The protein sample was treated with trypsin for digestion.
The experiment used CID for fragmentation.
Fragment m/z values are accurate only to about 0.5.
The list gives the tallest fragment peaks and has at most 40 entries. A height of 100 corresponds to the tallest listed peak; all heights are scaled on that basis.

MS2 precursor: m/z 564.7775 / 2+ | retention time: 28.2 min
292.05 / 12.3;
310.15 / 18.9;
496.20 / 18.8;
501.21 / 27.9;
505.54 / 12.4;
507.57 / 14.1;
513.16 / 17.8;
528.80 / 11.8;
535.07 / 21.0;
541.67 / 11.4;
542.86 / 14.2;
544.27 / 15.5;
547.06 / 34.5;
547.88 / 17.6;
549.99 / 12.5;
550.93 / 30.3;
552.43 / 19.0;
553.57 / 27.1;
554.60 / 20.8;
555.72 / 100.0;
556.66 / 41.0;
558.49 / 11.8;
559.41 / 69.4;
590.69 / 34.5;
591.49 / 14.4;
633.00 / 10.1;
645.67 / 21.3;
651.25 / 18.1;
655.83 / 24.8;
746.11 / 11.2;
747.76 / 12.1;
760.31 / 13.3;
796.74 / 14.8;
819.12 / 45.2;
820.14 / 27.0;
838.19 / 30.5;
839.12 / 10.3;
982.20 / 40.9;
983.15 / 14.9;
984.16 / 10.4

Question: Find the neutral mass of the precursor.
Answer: The neutral mass is 1127.540 Da, from (m/z − 1.00728) × 2.

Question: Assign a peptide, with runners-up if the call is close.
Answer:
1) RPESYWYK - 95%

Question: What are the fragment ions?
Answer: y2-H2O (292.05); y2 (310.15); y3 (496.20); precursor-H2O^2 (555.72); b5 (633.00); y5 (746.11); b6 (819.12); b6+i (820.14); b7 (982.20); b7+i (983.15)

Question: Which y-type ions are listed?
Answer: y2, y3 and y5.

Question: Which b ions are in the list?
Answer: b5, b6 and b7.

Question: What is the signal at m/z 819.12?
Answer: The peak at m/z 819.12 is b6: the first 6 residues (RPESYW), charge 1+.